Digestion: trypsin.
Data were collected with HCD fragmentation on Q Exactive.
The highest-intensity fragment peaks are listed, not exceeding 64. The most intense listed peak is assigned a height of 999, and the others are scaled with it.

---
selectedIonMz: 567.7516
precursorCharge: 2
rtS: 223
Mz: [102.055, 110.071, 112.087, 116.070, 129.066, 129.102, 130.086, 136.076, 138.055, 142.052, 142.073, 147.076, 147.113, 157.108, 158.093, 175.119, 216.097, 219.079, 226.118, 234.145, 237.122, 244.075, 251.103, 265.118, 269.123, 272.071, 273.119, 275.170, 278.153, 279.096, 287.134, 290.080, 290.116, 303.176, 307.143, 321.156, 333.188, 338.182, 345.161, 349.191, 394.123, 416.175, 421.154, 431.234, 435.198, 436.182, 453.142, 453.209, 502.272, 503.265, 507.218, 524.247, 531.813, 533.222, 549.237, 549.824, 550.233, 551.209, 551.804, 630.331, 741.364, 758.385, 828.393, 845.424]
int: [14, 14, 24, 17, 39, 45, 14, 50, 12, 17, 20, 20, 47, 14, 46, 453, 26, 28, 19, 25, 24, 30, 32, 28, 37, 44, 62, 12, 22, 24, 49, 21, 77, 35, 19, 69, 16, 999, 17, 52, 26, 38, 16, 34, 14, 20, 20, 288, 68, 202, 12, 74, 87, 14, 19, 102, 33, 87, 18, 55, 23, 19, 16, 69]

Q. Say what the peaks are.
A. y1 +R = 175.119 | y2 +Q = 303.176 | y3 +Q = 431.234 | y4 +A = 502.272 | y5 +Q = 630.331 | y6 +Q = 758.385 | y7 +S = 845.424 | b2 +EC(cam) = 290.080 | y1-H2O = 157.108 | y1-NH3 = 158.093 | y6-NH3 = 741.364 | y7-NH3 = 828.393 | b2-H2O = 272.071 | a1 = 102.055 | R-NH3 immonium = 112.087

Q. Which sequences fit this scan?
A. EC(cam)SQQAQQR (near certain)

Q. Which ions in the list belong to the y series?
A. y1, y2, y3, y4, y5, y6 and y7.

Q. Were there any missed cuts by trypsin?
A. No.

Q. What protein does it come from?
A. Protein mono-ADP-ribosyltransferase PARP14 (PARP14, Q460N5, Homo sapiens), residues 1273 to 1281.

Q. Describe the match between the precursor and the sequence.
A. Using the theoretical m/z of 567.7515, one obtains an error of +0.2 ppm.